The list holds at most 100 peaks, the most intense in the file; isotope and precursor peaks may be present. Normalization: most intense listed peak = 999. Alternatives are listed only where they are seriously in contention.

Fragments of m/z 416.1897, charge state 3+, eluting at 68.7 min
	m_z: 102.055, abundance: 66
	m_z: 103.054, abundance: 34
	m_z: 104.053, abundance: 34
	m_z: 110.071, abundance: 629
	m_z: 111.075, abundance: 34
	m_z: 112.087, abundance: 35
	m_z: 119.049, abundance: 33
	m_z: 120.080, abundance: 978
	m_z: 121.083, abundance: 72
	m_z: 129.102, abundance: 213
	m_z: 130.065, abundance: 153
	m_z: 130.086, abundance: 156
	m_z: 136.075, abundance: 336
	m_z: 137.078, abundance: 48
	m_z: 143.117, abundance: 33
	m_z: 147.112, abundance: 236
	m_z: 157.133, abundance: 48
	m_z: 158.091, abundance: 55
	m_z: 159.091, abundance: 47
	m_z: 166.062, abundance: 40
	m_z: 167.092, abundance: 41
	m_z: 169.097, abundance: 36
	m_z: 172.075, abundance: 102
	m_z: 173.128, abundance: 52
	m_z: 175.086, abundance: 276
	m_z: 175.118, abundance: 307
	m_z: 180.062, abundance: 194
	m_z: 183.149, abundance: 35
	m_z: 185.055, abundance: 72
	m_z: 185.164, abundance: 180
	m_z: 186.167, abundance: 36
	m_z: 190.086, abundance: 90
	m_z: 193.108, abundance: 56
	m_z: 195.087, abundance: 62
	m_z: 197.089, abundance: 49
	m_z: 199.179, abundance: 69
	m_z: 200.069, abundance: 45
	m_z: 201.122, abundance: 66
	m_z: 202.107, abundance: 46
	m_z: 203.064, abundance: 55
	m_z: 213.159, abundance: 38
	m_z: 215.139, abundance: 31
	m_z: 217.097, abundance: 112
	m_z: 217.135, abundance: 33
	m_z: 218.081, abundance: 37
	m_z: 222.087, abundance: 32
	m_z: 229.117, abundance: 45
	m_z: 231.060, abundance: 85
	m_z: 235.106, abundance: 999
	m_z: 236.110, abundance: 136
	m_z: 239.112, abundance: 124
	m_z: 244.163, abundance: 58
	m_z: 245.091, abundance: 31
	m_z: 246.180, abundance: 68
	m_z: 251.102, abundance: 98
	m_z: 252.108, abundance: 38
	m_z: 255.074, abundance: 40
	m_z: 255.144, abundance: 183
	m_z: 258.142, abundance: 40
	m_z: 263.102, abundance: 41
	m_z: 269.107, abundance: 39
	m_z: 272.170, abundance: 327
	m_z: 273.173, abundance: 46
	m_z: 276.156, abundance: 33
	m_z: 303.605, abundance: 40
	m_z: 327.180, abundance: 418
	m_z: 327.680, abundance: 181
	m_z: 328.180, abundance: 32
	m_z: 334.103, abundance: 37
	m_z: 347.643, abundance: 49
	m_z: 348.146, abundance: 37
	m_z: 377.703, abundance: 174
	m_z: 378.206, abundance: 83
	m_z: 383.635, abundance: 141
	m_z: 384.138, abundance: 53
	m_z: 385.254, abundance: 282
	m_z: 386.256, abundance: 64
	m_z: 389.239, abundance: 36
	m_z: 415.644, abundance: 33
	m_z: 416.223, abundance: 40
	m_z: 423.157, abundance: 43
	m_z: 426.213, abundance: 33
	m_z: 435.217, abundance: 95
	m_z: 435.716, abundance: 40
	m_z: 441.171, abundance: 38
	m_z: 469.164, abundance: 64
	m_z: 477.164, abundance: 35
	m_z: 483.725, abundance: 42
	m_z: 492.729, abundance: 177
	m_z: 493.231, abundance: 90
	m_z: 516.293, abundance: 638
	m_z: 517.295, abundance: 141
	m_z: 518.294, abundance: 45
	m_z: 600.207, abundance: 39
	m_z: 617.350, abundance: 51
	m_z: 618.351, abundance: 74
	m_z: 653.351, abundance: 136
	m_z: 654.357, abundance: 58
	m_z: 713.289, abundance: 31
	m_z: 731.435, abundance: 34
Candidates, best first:
#1 DFDDTHMLPR (confidence 99%)
Modified residues: none
Theoretical neutral mass: 1245.5448 Da
Mass error: +2.0 ppm
Bonds covered: 8 of 9
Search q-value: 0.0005
Ion assignments: 175.12 is y1; 272.17 is y2; 385.25 is y3; 516.29 is y4; 653.35 is y5; 327.18 is y5++; 377.70 is y6++; 435.22 is y7++; 492.73 is y8++; 263.10 is b2; 158.09 is y1-NH3; 255.14 is y2-NH3; 426.21 is y7-H2O++; 483.73 is y8-H2O++; 245.09 is b2-H2O; 235.11 is a2; 203.06 is internal-DD-CO; 231.06 is internal-DD; 239.11 is internal-TH; 269.11 is internal-HM; 469.16 is internal-DDTH; 104.05 is imm M; 110.07 is imm H; 112.09 is imm R-NH3; 120.08 is imm F; 111.08 is imm H 13C; 121.08 is imm F 13C; 236.11 is a2 13C; 273.17 is y2 13C; 327.68 is y5++ 13C; 328.18 is y5++ 13C2; 378.21 is y6++ 13C; 386.26 is y3 13C; 435.72 is y7++ 13C; 493.23 is y8++ 13C; 517.30 is y4 13C; 518.29 is y4 13C2; 654.36 is y5 13C

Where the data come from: Peptides were produced with trypsin as the protease. Tandem mass spectra were obtained on Q Exactive by means of HCD fragmentation.